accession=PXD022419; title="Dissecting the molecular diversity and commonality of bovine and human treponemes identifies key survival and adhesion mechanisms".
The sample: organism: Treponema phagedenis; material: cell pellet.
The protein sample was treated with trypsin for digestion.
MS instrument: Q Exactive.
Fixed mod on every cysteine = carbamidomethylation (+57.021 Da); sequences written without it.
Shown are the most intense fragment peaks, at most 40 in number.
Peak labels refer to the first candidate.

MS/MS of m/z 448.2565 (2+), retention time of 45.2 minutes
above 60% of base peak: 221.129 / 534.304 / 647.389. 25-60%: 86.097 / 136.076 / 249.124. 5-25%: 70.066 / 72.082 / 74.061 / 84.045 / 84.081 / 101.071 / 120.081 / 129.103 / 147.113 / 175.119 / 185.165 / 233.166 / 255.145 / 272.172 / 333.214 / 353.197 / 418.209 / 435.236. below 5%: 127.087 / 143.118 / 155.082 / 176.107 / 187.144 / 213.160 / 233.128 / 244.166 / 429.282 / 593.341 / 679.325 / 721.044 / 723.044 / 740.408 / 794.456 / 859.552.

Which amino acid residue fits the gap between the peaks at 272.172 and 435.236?
Measured gap 163.064 versus residue mass 163.063: a match to tyrosine (Y).

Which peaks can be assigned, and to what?
y1 (175.119), y2 (272.172), y3 (435.236), y4 (534.304), y5 (647.389), y6 (794.456), b2 (249.124), y2-NH3 (255.145), y3-NH3 (418.209), a1 (74.061), a2 (221.129), int(IV-CO) (185.165), int(IV) (213.160), P immonium (70.066), V immonium (72.082), L/I immonium (86.097), F immonium (120.081), Y immonium (136.076)

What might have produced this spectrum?
TFIVYPR
Probability correct: 0.99

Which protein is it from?
Dipeptidase (TPHV1_60002, A0A0B7GWI7, Treponema phagedenis), residues 47 to 53.

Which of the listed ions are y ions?
y1, y2, y3, y4, y5 and y6.

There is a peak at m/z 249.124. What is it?
The ion b2 gives the peak at m/z 249.124; it corresponds to the first 2 residues (TF), charge 1+.